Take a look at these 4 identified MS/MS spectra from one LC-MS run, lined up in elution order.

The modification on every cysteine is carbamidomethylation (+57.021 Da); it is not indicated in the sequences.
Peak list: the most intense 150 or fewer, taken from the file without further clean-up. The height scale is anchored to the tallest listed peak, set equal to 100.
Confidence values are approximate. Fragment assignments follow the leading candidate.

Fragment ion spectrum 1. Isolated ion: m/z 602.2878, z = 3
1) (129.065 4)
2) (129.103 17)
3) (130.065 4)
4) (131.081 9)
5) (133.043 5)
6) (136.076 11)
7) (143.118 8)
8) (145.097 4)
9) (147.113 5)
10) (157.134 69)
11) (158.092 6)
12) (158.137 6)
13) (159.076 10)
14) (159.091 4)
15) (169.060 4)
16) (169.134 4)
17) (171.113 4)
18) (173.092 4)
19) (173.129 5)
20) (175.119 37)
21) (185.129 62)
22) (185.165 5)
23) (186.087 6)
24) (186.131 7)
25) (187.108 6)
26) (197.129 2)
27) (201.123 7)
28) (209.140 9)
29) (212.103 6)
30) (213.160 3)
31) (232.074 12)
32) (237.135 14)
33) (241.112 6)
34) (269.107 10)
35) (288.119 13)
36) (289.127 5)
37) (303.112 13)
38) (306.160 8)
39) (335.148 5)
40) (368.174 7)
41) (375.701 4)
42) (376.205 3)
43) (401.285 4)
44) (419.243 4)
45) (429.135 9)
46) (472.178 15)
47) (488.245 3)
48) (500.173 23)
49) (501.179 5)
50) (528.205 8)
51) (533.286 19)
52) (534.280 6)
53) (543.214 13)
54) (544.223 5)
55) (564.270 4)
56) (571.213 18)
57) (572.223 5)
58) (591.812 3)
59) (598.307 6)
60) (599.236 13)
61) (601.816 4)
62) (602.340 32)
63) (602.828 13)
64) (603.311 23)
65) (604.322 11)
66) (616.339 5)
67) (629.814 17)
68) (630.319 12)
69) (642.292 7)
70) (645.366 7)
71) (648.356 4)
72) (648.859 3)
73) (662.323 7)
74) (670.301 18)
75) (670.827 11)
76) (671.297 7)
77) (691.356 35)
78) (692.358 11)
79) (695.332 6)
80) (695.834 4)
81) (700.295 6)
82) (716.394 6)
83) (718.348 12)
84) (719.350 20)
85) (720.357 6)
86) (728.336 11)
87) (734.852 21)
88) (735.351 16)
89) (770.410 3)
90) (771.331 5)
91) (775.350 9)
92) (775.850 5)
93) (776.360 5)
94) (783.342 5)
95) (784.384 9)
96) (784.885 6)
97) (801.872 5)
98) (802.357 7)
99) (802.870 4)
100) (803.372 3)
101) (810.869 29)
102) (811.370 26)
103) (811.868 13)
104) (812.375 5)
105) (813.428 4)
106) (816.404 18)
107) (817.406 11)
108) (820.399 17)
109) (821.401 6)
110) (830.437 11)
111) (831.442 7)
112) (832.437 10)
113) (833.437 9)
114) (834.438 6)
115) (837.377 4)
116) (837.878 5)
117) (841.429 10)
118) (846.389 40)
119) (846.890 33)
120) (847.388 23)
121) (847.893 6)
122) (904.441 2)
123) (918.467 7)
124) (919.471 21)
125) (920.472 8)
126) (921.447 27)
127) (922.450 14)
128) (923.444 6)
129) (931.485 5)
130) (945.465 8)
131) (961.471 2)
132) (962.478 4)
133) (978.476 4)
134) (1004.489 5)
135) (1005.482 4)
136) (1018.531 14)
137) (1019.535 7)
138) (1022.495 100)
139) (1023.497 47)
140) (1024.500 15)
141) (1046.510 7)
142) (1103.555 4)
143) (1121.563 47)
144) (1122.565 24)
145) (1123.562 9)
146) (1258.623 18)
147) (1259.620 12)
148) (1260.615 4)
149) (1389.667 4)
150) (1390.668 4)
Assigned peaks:
y1 175.12
y2 306.16
y3 419.24
y4 533.29
y5 604.32
y6 691.36
y7 820.40
y8 921.45
y9 1022.50
y10 1121.56
y11 1258.62
y11^2 629.81
y12 1389.67
y12^2 695.33
y13^2 775.35
y14^2 810.87
y15^2 846.39
b2 185.13
y1-NH3 158.09
y9-H2O 1004.49
y10-H2O 1103.56
y14-NH3^2 802.36
y15-H2O^2 837.38
y15-NH3^2 837.88
a2 157.13
SA-CO internal 131.08
SA internal 159.08
VT-CO internal 173.13
AN internal 186.09
VT internal 201.12
HV-CO internal 209.14
AC internal 232.07
HV internal 237.14
MH-CO internal 241.11
MH internal 269.11
ESA internal 288.12
AAC internal 303.11
MHV internal 368.17
CMH internal 429.14
ACMH internal 500.17
CMHV internal 528.21
imm(C(cam)) 133.04
a2 iso1 158.14
b2 iso1 186.13
ACMH internal iso1 501.18
y11^2 iso1 630.32
y6 iso1 692.36
y12^2 iso1 695.83
y13^2 iso1 775.85
y14^2 iso1 811.37
y14^2 iso2 811.87
y14^2 iso3 812.38
y7 iso1 821.40
y15^2 iso1 846.89
y15^2 iso2 847.39
y15^2 iso3 847.89
y8 iso1 922.45
y9 iso1 1023.50
y9 iso2 1024.50
y10 iso1 1122.57
y10 iso2 1123.56
y11 iso1 1259.62
y11 iso2 1260.62
y12 iso1 1390.67
Suggested sequence: IAACMHVTTESANLMR [firm, 99%]
Mods: only the fixed ones
Formula: C73H125N23O24S3
Monoisotopic mass: 1803.8430 Da
Precursor error: -0.8 ppm
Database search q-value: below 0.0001
Species: Frankia alni

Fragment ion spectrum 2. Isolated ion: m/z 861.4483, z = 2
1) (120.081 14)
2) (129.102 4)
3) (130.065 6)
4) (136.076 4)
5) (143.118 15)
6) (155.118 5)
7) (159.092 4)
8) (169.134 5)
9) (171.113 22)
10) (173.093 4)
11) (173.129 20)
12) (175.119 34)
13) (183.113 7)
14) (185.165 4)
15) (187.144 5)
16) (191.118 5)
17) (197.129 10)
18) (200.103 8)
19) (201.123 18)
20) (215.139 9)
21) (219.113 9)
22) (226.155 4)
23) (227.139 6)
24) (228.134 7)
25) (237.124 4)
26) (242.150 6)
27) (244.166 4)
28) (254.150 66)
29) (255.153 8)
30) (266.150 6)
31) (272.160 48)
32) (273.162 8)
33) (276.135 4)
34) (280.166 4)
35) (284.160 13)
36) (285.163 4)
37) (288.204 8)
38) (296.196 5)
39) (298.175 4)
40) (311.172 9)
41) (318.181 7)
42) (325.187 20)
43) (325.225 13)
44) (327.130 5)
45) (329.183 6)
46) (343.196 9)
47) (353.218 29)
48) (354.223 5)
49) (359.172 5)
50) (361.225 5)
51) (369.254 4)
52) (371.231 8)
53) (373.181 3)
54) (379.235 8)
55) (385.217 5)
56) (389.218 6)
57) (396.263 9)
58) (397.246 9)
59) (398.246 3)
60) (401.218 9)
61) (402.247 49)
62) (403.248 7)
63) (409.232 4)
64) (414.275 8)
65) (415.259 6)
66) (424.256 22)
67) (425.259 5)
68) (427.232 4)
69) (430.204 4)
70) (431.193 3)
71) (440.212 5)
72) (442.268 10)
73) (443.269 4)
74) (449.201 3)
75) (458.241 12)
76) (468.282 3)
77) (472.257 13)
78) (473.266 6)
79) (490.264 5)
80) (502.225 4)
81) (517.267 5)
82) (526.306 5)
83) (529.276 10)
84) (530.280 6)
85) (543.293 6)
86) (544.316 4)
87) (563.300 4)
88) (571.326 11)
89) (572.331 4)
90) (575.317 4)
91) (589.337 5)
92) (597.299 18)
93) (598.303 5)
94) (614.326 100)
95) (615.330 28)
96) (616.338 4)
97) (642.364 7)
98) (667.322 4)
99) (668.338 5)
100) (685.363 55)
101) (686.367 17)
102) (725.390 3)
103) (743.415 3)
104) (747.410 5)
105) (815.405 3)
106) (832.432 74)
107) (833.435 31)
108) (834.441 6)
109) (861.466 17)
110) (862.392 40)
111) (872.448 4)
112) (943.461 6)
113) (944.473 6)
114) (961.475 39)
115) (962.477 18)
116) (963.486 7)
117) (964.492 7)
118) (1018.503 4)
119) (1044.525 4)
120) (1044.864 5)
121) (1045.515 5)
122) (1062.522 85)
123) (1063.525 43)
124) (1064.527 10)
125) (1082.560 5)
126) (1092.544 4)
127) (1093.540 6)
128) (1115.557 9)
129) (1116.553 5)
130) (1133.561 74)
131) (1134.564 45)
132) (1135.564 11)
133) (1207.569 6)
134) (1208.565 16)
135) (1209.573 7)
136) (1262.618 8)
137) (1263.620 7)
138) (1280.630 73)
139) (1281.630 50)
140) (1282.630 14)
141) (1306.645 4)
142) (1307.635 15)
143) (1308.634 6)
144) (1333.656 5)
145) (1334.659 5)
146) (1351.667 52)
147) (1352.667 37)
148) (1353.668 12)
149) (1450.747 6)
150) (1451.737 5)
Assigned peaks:
y1 175.12
y2 288.20
y3 402.25
y5 614.33
y6 685.36
y7 832.43
y8 961.48
y9 1062.52
y10 1133.56
y11 1280.63
y12 1351.67
y13 1450.75
b2 171.11
b3 272.16
b4 371.23
b5 442.27
b6 589.34
y3-NH3 385.22
y5-NH3 597.30
y6-NH3 668.34
y7-NH3 815.41
y8-H2O 943.46
y10-H2O 1115.56
y11-H2O 1262.62
y12-H2O 1333.66
b3-H2O 254.15
b4-H2O 353.22
b5-H2O 424.26
b6-H2O 571.33
b7-H2O 642.36
b8-H2O 743.42
b9-H2O 872.45
a2 143.12
a3 244.17
a5 414.28
AT internal 173.09
TV-CO internal 173.13
TV-H2O internal 183.11
LT-CO internal 187.14
AF-CO internal 191.12
LT-H2O internal 197.13
TV internal 201.12
LT internal 215.14
AF internal 219.11
NI internal 228.13
VAF internal 318.18
PDN internal 327.13
VAFA internal 389.22
FAPD internal 431.19
PDNI internal 440.21
FATE internal 449.20
imm(F) 120.08
b3-H2O iso1 255.15
b3 iso1 273.16
b4-H2O iso1 354.22
y3 iso1 403.25
b5-H2O iso1 425.26
b5 iso1 443.27
b6-H2O iso1 572.33
y5-NH3 iso1 598.30
y5 iso1 615.33
y5 iso2 616.34
y6 iso1 686.37
y7 iso1 833.44
y7 iso2 834.44
y8-H2O iso1 944.47
y8 iso1 962.48
y8 iso2 963.49
y8 iso3 964.49
y9 iso1 1063.53
y9 iso2 1064.53
y10-H2O iso1 1116.55
y10 iso1 1134.56
y10 iso2 1135.56
y11-H2O iso1 1263.62
y11 iso1 1281.63
y11 iso2 1282.63
y12-H2O iso1 1334.66
y12 iso1 1352.67
y12 iso2 1353.67
Suggested sequence: GLTVAFATEFAPDNIR [firm, 99%]
Mods: none
Formula: C78H120N20O24
Monoisotopic mass: 1720.8784 Da
Precursor error: +2.1 ppm
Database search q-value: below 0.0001
Species: Frankia alni

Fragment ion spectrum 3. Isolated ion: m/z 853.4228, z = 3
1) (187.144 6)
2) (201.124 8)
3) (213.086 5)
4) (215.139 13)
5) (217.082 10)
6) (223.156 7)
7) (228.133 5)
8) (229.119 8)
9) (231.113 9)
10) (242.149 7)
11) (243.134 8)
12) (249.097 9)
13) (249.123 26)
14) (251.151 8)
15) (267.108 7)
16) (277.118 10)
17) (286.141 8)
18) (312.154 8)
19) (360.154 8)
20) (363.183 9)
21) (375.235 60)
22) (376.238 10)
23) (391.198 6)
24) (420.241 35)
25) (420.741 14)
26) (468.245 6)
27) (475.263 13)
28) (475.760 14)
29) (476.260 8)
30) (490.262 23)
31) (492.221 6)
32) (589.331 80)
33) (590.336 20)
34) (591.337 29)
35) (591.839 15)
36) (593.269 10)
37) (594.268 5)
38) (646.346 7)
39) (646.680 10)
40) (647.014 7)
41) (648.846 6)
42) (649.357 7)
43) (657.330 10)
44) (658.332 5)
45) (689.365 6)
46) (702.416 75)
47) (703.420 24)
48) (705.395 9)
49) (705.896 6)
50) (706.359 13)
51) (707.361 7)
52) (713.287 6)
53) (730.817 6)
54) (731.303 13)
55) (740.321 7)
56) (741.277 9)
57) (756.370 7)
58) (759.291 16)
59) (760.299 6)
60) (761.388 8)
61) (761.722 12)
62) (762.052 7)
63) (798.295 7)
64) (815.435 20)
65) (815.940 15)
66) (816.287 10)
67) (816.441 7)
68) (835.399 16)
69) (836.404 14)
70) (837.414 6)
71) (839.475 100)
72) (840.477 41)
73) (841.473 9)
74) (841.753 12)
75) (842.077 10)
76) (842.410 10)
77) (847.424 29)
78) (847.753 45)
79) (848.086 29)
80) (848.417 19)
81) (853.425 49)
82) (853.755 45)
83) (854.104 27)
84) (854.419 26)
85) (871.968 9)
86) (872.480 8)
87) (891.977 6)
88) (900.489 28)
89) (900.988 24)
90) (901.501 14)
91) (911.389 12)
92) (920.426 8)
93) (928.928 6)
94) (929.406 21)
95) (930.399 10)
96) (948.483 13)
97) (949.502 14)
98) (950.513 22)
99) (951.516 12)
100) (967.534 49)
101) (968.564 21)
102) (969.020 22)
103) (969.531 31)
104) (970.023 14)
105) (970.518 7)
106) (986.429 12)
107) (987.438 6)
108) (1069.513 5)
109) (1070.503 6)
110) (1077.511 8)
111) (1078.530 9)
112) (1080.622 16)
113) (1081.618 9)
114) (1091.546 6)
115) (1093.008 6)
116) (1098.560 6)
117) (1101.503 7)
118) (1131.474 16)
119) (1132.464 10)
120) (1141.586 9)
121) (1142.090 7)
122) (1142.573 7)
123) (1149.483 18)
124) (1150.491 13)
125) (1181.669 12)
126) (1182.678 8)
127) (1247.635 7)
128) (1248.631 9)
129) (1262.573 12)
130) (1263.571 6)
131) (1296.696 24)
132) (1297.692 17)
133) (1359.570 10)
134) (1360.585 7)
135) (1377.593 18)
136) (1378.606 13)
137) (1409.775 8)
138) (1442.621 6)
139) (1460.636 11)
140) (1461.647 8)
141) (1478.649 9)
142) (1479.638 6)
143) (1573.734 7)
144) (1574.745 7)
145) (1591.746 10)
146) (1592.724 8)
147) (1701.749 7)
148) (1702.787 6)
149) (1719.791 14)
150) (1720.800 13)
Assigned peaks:
y3 375.24
y4 490.26
y5 589.33
y6 702.42
y7 839.48
y7^2 420.24
y8 967.53
y9 1080.62
y10 1181.67
y10^2 591.34
y11 1296.70
y11^2 648.85
y12 1409.78
y12^2 705.40
y14^2 815.44
y15^2 871.97
y16^2 900.49
y17^2 969.02
y20^2 1141.59
y20^3 761.39
b2 277.12
b6 759.29
b8 929.41
b9 986.43
b10 1149.48
b11 1262.57
b12 1377.59
b13 1478.65
b14 1591.75
b15 1719.79
b16^2 928.93
y8-NH3 950.51
y8-H2O^2 475.26
y8-NH3^2 475.76
y16-NH3^2 891.98
b3-H2O 360.15
b6-H2O 741.28
b8-H2O 911.39
b10-H2O 1131.47
b13-H2O 1460.64
b13-H2O^2 730.82
b14-H2O 1573.73
b16-NH3^2 920.43
a2 249.12
a6 731.30
prec-H2O^3 847.42
prec^3 853.43
TL-CO internal 187.14
SL internal 201.12
TL internal 215.14
TD internal 217.08
HI-CO internal 223.16
GLG internal 228.13
ID internal 229.12
LQ internal 242.15
EH-H2O internal 249.10
HI internal 251.15
EH internal 267.11
GLGY internal 391.20
y3 iso1 376.24
y7^2 iso1 420.74
y8-NH3^2 iso1 476.26
y5 iso1 590.34
y10^2 iso1 591.84
y6 iso1 703.42
y12^2 iso1 705.90
b6 iso1 760.30
y20^3 iso1 761.72
y20^3 iso2 762.05
y14^2 iso1 815.94
y14^2 iso2 816.44
y7 iso1 840.48
prec-H2O^3 iso1 847.75
prec-H2O^3 iso2 848.09
prec-H2O^3 iso3 848.42
prec^3 iso1 853.76
y16^2 iso1 900.99
y8-NH3 iso1 951.52
b9 iso1 987.44
y9 iso1 1081.62
y20^2 iso1 1142.09
b10 iso1 1150.49
y10 iso1 1182.68
b11 iso1 1263.57
y11 iso1 1297.69
b12 iso1 1378.61
b13-H2O iso1 1461.65
b14-H2O iso1 1574.75
b15 iso1 1720.80
Suggested sequence: EFTDEHGLGYIDTLQHIVDSLR [firm, 99%]
Mods: none
Formula: C113H172N30O38
Monoisotopic mass: 2557.2449 Da
Precursor error: +0.7 ppm
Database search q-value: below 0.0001
Species: Frankia alni

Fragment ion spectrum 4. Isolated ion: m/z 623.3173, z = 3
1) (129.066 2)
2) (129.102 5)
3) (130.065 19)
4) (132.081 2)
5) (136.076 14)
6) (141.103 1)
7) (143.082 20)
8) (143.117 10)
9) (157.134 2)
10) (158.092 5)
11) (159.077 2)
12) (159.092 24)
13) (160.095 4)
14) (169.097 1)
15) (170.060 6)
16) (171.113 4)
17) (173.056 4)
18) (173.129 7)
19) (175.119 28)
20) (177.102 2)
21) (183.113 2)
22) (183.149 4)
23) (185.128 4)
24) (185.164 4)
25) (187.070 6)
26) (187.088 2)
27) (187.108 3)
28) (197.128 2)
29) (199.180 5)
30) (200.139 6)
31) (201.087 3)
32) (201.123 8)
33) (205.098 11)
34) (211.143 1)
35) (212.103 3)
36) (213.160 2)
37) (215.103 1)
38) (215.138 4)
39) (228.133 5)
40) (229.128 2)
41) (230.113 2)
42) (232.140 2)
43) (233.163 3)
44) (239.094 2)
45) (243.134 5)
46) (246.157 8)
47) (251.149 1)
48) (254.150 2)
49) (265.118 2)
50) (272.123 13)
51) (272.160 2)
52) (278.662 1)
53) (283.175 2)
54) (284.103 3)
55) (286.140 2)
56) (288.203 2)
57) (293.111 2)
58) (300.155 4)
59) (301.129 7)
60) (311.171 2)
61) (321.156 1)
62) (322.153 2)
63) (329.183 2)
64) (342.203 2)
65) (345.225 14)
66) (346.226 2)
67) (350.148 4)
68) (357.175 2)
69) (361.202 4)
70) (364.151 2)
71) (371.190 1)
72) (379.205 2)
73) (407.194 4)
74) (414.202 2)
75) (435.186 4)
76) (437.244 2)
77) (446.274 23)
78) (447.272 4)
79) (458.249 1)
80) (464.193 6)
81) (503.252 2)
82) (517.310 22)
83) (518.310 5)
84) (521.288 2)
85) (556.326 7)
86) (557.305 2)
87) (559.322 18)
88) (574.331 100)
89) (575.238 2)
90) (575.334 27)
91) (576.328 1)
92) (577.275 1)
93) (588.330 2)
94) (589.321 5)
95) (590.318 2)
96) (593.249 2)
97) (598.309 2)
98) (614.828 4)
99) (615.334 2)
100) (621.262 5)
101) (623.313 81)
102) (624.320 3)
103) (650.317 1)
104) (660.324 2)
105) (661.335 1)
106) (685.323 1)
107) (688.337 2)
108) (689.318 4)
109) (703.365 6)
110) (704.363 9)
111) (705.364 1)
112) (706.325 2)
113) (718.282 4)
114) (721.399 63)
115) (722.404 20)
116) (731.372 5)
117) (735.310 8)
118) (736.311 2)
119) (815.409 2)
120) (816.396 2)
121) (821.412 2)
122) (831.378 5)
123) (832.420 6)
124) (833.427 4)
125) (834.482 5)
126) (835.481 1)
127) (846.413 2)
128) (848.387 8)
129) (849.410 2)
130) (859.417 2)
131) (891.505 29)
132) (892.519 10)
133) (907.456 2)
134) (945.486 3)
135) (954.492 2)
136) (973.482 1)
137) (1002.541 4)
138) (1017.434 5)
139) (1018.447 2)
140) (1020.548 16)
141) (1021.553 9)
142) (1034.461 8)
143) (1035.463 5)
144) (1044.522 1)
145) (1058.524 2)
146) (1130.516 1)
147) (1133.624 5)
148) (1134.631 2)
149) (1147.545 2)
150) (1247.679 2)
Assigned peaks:
y1 175.12
y2 246.16
y3 345.23
y4 446.27
y5 517.31
y6 574.33
y7 721.40
y7^2 361.20
y8 834.48
y9 891.51
y10 1020.55
y11 1133.62
y12 1247.68
b2 143.08
b3 272.12
b4 435.19
b5 621.26
b6 735.31
b7 848.39
b9 1034.46
b10 1147.55
y1-NH3 158.09
y2-NH3 229.13
y6-H2O 556.33
y6-NH3 557.31
y6-H2O^2 278.66
y10-H2O 1002.54
b6-NH3 718.28
b7-NH3 831.38
b9-NH3 1017.43
b10-NH3 1130.52
a4 407.19
prec^3 623.31
GA internal 129.07
GL-CO internal 143.12
EG-CO internal 159.08
GL internal 171.11
TV-CO internal 173.13
FG-CO internal 177.10
TV-H2O internal 183.11
EG internal 187.07
NI-CO internal 200.14
AE internal 201.09
TV internal 201.12
FG internal 205.10
GAT-H2O internal 212.10
IE-CO internal 215.14
NI internal 228.13
GAT internal 230.11
IE internal 243.13
ATV-H2O internal 254.15
ATV internal 272.16
IEG internal 300.16
WN internal 301.13
YW-CO internal 322.15
GATV internal 329.18
YW internal 350.15
NIE internal 357.18
AEY internal 364.15
NIEG internal 414.20
YWN internal 464.19
YWNI internal 577.28
imm(Y) 136.08
imm(W) 159.09
imm(W) iso1 160.10
y3 iso1 346.23
y5 iso1 518.31
y6 iso1 575.33
y7 iso1 722.40
b6 iso1 736.31
y8 iso1 835.48
y10 iso1 1021.55
b9 iso1 1035.46
y11 iso1 1134.63
Suggested sequence: AAEYWNIEGLFGATVAR [firm, 99%]
Mods: none
Formula: C86H126N22O25
Monoisotopic mass: 1866.9264 Da
Precursor error: +1.9 ppm
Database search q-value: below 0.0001
Species: Frankia alni

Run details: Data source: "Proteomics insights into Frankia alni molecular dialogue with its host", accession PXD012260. Source species: Frankia alni ACN14a. The sample: strain: ACN14a. Cleaved with trypsin. Instrument = Q Exactive.